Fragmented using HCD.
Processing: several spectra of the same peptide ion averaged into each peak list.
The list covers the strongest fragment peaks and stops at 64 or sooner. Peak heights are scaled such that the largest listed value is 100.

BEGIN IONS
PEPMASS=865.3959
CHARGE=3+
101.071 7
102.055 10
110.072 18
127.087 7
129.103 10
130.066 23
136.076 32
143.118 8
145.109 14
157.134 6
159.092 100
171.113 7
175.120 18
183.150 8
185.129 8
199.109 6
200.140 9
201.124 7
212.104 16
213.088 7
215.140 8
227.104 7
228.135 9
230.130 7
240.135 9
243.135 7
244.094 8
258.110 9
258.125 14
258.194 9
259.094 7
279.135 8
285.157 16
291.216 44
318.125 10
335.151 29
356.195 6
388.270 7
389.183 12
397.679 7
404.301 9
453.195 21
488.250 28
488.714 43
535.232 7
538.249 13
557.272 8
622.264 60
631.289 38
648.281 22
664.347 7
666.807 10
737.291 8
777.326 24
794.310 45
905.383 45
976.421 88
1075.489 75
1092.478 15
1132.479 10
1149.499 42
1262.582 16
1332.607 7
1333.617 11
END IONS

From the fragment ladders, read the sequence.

The precursor, m/z 865.3959 with charge state 3+, has neutral mass 2593.166 Da.

Stepping through the y ions from the C-terminus, beginning from water plus a proton (19.018):
y1 175.120: +156.102 = R
y 335.151: +160.031 = perhaps C + G (order unknown)
y 535.232: +200.081 = perhaps A + E, or C + P (order unknown)
y 622.264: +87.032 = S
y 737.291: +115.027 = D
y 794.310: +57.019 = G
y 1092.478: +298.168 = a gap, not read here
y 1149.499: +57.021 = G
y 1262.582: +113.083 = L/I
y 1333.617: +71.035 = A
Spacing between the final y ion and MH+: 1260.56 = a gap, not read here

b ions, from the N-terminus, starting at a proton (1.007):
b2 389.183: +388.176 = perhaps D + E, or M(+15.99) + P, after taking off the terminal +144.10 (order unknown)
b3 488.250: +99.067 = V
b 648.281: +160.031 = perhaps C + G (order unknown)
b 777.326: +129.045 = E
b 905.383: +128.057 = Q
b 976.421: +71.038 = A
b 1075.489: +99.068 = V
b 1332.607: +257.118 = perhaps A + W, or E + Q (order unknown)

The complement of y 1333.617 lies 186.07 from b 1075.489: W

Putting the steps together: [388.176]V[160.031]EQAVWALG[298.168]GDS[200.081][160.031]R. This is not a full sequence. L = Leu or Ile.

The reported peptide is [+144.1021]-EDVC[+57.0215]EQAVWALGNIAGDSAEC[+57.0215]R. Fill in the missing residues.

388.176 = [+144.1021]-ED (calculated 388.172)
160.031 = C[+57.0215] (calculated 160.031)
298.168 = NIA (calculated 298.164)
200.081 = AE (calculated 200.080)
160.031 = C[+57.0215] (calculated 160.031)
Peptide mass: 2593.166 Da (calculated).

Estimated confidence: very strong, 99%
Matched peaks: 159.09: imm(W); 976.42: b7; 1075.49: b8; 622.26: y5; 905.38: b6; 794.31: y7; 1149.50: y11; 335.15: y2; 488.25: b3; 777.33: b5; 648.28: b4; 175.12: y1; 285.16: int. LGN; 1262.58: y12; 1092.48: y10; 258.13: int. WA; 145.11: whole tag; 389.18: b2; 1333.62: y13; 1132.48: y11-NH3; 318.13: y2-NH3; 102.06: imm(E); 228.14: int. NI; 258.11: int. EQ; 200.14: int. NI-CO; 737.29: y6; 244.09: int. AGD; 185.13: int. AL; 143.12: int. AV-CO; 1332.61: b10; 171.11: int. AV; 535.23: y4; 230.13: int. WA-CO; 101.07: imm(Q); 356.20: int. ALGN; 157.13: int. AL-CO